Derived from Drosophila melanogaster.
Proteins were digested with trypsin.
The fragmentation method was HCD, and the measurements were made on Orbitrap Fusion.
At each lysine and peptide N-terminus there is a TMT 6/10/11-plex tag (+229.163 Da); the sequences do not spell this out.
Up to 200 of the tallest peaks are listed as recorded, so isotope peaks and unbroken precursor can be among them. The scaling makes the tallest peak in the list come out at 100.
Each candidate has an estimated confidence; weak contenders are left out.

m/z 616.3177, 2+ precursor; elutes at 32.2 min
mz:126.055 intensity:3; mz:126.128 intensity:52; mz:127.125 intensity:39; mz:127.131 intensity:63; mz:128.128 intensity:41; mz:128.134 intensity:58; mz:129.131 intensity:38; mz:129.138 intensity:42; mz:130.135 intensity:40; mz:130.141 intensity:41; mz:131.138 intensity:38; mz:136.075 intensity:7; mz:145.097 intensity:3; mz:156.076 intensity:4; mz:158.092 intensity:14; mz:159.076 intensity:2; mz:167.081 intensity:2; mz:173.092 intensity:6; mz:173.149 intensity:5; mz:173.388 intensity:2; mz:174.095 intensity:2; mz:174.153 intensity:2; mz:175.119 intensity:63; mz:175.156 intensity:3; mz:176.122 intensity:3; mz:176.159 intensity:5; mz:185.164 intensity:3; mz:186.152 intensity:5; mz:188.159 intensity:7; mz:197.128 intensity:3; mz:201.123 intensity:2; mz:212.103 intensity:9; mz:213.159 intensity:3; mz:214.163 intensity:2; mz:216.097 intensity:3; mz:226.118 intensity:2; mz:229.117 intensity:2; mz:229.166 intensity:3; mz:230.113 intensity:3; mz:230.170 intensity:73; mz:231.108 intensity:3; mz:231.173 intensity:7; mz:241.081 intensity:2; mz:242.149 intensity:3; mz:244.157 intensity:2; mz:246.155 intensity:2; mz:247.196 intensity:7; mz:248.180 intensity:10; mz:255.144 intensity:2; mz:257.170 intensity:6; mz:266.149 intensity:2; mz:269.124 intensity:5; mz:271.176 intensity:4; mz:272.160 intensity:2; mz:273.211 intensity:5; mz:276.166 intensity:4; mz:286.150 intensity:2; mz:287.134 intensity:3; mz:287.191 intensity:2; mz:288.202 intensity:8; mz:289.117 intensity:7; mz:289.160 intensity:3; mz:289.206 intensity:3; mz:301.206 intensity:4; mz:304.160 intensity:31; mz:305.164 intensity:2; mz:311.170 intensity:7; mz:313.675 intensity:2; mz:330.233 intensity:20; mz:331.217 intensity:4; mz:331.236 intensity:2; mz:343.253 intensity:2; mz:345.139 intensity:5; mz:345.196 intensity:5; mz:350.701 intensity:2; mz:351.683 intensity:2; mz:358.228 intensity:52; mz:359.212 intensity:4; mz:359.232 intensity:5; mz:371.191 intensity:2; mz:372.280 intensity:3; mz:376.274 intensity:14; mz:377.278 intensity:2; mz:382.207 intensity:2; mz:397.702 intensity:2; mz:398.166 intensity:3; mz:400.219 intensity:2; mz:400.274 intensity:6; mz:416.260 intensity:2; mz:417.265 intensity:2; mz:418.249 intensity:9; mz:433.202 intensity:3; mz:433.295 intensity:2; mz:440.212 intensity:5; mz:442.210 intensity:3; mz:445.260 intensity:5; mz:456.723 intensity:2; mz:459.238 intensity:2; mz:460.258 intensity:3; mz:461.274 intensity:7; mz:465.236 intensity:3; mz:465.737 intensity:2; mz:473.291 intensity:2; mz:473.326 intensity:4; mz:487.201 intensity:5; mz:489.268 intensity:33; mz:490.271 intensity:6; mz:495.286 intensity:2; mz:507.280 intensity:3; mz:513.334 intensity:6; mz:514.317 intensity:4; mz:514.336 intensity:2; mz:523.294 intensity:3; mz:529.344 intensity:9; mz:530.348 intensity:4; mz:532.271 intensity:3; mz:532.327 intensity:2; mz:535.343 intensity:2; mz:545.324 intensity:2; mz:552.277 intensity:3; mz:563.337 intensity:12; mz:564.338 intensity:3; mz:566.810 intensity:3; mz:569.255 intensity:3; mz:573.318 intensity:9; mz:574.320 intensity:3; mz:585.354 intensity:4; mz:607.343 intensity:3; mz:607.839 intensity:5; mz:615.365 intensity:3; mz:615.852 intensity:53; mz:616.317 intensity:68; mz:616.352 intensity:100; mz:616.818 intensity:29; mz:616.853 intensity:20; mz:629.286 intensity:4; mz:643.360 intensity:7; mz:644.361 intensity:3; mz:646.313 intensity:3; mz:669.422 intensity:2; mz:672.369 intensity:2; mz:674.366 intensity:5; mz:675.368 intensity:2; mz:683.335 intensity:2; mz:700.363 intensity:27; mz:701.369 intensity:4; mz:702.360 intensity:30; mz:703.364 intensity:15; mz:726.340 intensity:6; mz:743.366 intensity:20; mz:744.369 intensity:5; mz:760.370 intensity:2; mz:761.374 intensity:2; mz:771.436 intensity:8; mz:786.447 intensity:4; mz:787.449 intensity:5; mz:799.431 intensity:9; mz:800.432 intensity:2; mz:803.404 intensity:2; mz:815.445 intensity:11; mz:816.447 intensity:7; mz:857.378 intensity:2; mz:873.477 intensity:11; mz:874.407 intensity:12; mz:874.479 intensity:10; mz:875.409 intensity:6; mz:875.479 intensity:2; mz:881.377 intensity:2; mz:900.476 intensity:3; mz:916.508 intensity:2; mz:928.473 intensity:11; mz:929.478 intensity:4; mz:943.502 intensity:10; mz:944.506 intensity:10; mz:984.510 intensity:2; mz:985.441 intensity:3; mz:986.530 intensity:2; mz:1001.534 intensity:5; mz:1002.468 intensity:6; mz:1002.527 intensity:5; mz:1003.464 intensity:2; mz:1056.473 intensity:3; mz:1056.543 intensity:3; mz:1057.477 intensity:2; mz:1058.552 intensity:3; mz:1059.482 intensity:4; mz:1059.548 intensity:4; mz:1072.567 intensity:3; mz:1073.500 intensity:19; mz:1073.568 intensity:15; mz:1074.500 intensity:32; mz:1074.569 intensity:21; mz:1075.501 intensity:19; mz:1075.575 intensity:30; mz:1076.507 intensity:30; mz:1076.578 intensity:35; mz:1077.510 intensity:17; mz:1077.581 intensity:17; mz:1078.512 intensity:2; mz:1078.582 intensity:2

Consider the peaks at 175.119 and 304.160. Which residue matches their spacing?
The spacing of 129.041 matches glutamate (E), whose residue mass is 129.043.

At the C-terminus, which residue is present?
That is arginine (R).

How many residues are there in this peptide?
It contains 8 residues.

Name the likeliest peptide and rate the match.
{"QMPNVEER": "99%"}

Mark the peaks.
tag reporter at 126.128, tag reporter at 127.125, tag reporter at 127.131, tag reporter at 128.128, tag reporter at 128.134, tag reporter at 129.131, tag reporter at 129.138, tag reporter at 130.135, tag reporter at 130.141, tag reporter at 131.138, y1-NH3 at 158.092, y1 at 175.119, y1+i at 176.122, cleaved tag at 230.170, cleaved tag+i at 231.173, y2-H2O at 286.150, y2-NH3 at 287.134, y2 at 304.160, y2+i at 305.164, int. PNV at 311.170, a1 at 330.233, a1+i at 331.236, b1 at 358.228, b1+i at 359.232, y3 at 433.202, int. PNVE at 440.212, int. MPNV at 442.210, a2 at 461.274, b2 at 489.268, b2+i at 490.271, y4 at 532.271, int. PNVEE at 569.255, parent(2+) at 616.317, parent(2+)+i at 616.818, y5-NH3 at 629.286, y5 at 646.313, a4 at 672.369, b4-NH3 at 683.335, b4 at 700.363, b4+i at 701.369, y6-NH3 at 726.340, y6 at 743.366, y6+i at 744.369, a5 at 771.436, b5 at 799.431, b5+i at 800.432, y7-NH3 at 857.378, y7 at 874.407, y7+i at 875.409, a6 at 900.476, b6 at 928.473, b6+i at 929.478

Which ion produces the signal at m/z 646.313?
You are looking at y5 at m/z 646.313, which corresponds to the last 5 residues (NVEER), charge 1+.